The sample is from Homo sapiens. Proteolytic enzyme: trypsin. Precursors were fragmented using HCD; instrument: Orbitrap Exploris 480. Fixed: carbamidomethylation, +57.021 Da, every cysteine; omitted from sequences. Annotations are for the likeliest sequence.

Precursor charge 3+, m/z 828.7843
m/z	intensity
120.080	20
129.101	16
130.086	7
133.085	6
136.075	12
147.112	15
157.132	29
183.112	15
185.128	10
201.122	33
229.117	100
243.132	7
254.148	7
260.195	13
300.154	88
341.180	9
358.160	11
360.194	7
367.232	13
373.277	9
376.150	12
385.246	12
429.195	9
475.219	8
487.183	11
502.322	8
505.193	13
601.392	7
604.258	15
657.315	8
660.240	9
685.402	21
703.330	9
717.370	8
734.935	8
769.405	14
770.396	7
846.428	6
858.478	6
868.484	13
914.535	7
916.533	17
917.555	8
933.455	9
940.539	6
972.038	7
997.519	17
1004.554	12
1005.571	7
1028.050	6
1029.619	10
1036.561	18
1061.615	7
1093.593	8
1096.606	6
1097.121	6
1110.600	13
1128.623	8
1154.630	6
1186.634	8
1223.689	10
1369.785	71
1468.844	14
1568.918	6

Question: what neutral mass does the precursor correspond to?
The neutral mass is 2483.331 Da, from (m/z − 1.00728) × 3.

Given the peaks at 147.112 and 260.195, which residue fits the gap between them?
The two peaks differ by 113.083; this matches leucine or isoleucine (L/I), residue mass 113.084.

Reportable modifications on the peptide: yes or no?
Yes. Present: oxidation on M8.

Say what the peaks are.
129.10 [y1-H2O] | 130.09 [y1-NH3] | 147.11 [y1] | 157.13 [AI-CO internal] | 185.13 [AI internal] | 201.12 [a2] | 229.12 [b2] | 243.13 [IE internal] | 260.20 [y2] | 300.15 [b3] | 341.18 [PDK internal] | 358.16 [IED internal] | 360.19 [LM(ox)V internal] | 373.28 [y3] | 429.20 [DAIE internal] | 475.22 [DLM(ox)V internal] | 502.32 [y4] | 505.19 [EDLM(ox) internal] | 601.39 [y5] | 657.32 [b6] | 685.40 [y12²⁺] | 734.94 [y13²⁺] | 770.40 [b7] | 914.54 [y16²⁺] | 916.53 [y8] | 972.04 [y17²⁺] | 1028.05 [y18-NH3²⁺] | 1029.62 [y9] | 1036.56 [y18²⁺] | 1128.62 [y20²⁺] | 1369.79 [y12] | 1468.84 [y13]

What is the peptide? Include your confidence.
* LDAIEDLM(ox)VVPDKISEVVELLK - 0.99

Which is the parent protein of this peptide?
DNA mismatch repair protein Msh6 (MSH6, P52701), residues 792 to 813.